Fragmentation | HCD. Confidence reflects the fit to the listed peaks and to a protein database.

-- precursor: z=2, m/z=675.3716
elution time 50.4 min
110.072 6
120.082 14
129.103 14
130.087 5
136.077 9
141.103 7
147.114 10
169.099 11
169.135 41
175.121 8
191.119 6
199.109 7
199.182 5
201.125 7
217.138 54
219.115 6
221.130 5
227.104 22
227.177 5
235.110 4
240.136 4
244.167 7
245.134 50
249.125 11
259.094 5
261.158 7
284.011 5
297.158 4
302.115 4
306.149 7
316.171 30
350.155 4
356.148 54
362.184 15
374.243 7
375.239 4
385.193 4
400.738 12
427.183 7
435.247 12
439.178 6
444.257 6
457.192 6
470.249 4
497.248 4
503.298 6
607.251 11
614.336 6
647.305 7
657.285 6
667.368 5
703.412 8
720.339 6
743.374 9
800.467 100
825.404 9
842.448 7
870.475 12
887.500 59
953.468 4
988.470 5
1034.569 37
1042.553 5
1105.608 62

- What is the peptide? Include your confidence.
  * LMAFSPSLQLSR - 99%

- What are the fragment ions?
  - 120.082: imm. F
- 175.121: y1+
- 191.119: AF-CO internal
- 201.125: SL internal
- 217.138: a2+
- 219.115: AF internal
- 235.110: FS internal
- 245.134: b2+
- 306.149: AFS internal
- 316.171: b3+
- 350.155: MAF internal
- 375.239: y3+
- 400.738: y7++
- 435.247: y8-H2O++
- 444.257: y8++
- 503.298: y4+
- 703.412: y6+
- 800.467: y7+
- 870.475: y8-NH3+
- 887.500: y8+
- 1034.569: y9+
- 1105.608: y10+